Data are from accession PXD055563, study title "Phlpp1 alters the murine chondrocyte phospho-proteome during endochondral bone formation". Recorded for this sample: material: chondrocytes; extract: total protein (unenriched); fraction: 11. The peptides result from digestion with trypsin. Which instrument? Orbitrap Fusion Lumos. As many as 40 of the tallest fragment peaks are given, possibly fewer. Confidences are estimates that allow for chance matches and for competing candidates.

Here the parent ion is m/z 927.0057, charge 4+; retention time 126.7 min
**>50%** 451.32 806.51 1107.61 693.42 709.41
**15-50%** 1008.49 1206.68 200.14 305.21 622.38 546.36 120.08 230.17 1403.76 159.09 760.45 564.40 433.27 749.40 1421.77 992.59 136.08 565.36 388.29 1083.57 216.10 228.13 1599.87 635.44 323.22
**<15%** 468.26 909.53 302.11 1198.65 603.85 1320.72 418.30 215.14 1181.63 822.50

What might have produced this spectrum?
(+304.21)-QIFLWDVNTLTALTASNNTVTTSSLSGNK(+304.21) - 99%

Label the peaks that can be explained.
120.08 Imm-F | 159.09 Imm-W | 215.14 int(TL) | 216.10 int(NT) | 302.11 int(WD) | 305.21 cleaved tag | 433.27 b1+ | 451.32 y1+ | 546.36 b2+ | 565.36 y2+ | 622.38 y3+ | 693.42 b3+ | 709.41 y4+ | 806.51 b4+ | 822.50 y5+ | 909.53 y6+ | 992.59 b5+ | 1107.61 b6+ | 1181.63 y9-NH3+ | 1198.65 y9+ | 1206.68 b7+ | 1320.72 b8+ | 1403.76 b9-H2O+ | 1421.77 b9+

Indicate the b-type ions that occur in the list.
b1, b2, b3, b4, b5, b6, b7, b8 and b9.

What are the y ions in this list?
y1, y2, y3, y4, y5, y6 and y9.

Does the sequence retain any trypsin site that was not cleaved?
No.

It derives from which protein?
WD repeat-containing protein 48 (Wdr48, Q8BH57), residues 140 to 168.